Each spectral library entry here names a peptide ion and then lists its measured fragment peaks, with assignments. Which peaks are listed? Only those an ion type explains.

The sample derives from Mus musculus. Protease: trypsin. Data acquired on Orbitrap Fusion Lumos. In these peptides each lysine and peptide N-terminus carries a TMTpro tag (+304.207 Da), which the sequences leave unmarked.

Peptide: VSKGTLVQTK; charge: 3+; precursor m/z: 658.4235
m/z: 305.214; abundance: 87; ion: tag ion
m/z: 376.287; abundance: 46; ion: a1+
m/z: 404.283; abundance: 94; ion: b1+
m/z: 451.319; abundance: 100; ion: y1+
m/z: 462.312; abundance: 18; ion: b3++
m/z: 552.367; abundance: 96; ion: y2+
m/z: 662.415; abundance: 14; ion: y3-H2O+
m/z: 663.401; abundance: 30; ion: y3-NH3+
m/z: 680.426; abundance: 89; ion: y3+
m/z: 779.494; abundance: 62; ion: y4+
m/z: 892.573; abundance: 30; ion: y5+
m/z: 980.639; abundance: 19; ion: b4+
m/z: 993.625; abundance: 10; ion: y6+
m/z: 1033.629; abundance: 9; ion: y7-NH3+
m/z: 1050.647; abundance: 39; ion: y7+
m/z: 1053.694; abundance: 15; ion: a5+
m/z: 1081.687; abundance: 84; ion: b5+
m/z: 1166.774; abundance: 33; ion: a6+
m/z: 1176.756; abundance: 9; ion: b6-H2O+
m/z: 1194.770; abundance: 94; ion: b6+
m/z: 1265.839; abundance: 12; ion: a7+
m/z: 1293.839; abundance: 72; ion: b7+
m/z: 1393.900; abundance: 10; ion: a8+
m/z: 1421.898; abundance: 57; ion: b8+
m/z: 1482.946; abundance: 12; ion: y8+
m/z: 1522.946; abundance: 15; ion: b9+
m/z: 1569.981; abundance: 35; ion: y9+
Certainty: 0.99

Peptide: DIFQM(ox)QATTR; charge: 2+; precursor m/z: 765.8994
m/z: 175.119; abundance: 37; ion: y1+
m/z: 259.140; abundance: 18; ion: y2-NH3+
m/z: 276.166; abundance: 9; ion: y2+
m/z: 305.214; abundance: 27; ion: tag ion
m/z: 360.188; abundance: 13; ion: y3-NH3+
m/z: 377.214; abundance: 9; ion: y3+
m/z: 392.247; abundance: 33; ion: a1+
m/z: 420.242; abundance: 70; ion: b1+
m/z: 448.252; abundance: 13; ion: y4+
m/z: 505.331; abundance: 12; ion: a2+
m/z: 533.326; abundance: 35; ion: b2+
m/z: 576.311; abundance: 15; ion: y5+
m/z: 652.400; abundance: 22; ion: a3+
m/z: 659.349; abundance: 14; ion: y6-CH4SO+
m/z: 680.395; abundance: 36; ion: b3+
m/z: 780.461; abundance: 14; ion: a4+
m/z: 787.408; abundance: 9; ion: y7-CH4SO+
m/z: 808.453; abundance: 32; ion: b4+
m/z: 891.487; abundance: 9; ion: b5-CH4SO+
m/z: 934.476; abundance: 23; ion: y8-CH4SO+
m/z: 1019.548; abundance: 9; ion: b6-CH4SO+
m/z: 1047.559; abundance: 100; ion: y9-CH4SO+
m/z: 1090.583; abundance: 10; ion: b7-CH4SO+
m/z: 1111.557; abundance: 12; ion: y9+
m/z: 1237.632; abundance: 17; ion: b8-H2O+
m/z: 1338.670; abundance: 21; ion: b9-H2O+
Certainty: 0.99